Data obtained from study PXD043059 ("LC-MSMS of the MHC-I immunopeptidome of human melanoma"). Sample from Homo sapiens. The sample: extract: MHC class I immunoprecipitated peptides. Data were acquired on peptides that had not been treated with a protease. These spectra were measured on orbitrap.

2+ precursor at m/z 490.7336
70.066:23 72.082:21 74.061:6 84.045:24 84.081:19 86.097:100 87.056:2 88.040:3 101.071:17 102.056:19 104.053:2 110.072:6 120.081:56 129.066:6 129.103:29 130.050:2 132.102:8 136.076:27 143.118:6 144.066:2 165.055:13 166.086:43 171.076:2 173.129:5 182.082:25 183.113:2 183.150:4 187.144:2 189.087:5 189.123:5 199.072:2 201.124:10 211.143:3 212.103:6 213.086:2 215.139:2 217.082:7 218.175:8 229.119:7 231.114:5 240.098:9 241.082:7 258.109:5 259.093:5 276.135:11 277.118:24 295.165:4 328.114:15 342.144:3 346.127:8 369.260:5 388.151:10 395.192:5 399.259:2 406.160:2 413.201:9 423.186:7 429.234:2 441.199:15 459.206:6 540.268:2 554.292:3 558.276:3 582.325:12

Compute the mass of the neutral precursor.
M = (m/z − 1.00728) × 2 = 979.453 Da.

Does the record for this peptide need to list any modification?
No, none.

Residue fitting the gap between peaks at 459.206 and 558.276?
Observed difference: 99.070. Matching residue: valine (V). Residue mass: 99.068.

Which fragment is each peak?
y1 +F 166.086; y3 +EQ 423.186; b2 +EE 259.093; b3 +S 346.127; b4 +L 459.206; b5 +V 558.276; y2-H2O 276.135; y2-NH3 277.118; y3-NH3 406.160; b2-H2O 241.082; b3-H2O 328.114; b4-H2O 441.199; b5-H2O 540.268; a1 102.056; internal-SL-CO 173.129; internal-SL-H2O 183.113; internal-ES-CO 189.087; internal-ES-H2O 199.072; internal-SL 201.124; internal-ES 217.082; internal-VE 229.119; internal-EQ-H2O 240.098; internal-EQ 258.109; internal-ESLV 429.234; immonium V 72.082; immonium E-H2O 84.045; immonium L/I 86.097; immonium Q 101.071; immonium F 120.081

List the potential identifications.
EESLVEQF (probable, 95%)

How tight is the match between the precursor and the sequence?
The error is +2.9 ppm relative to the theoretical m/z of 490.7322.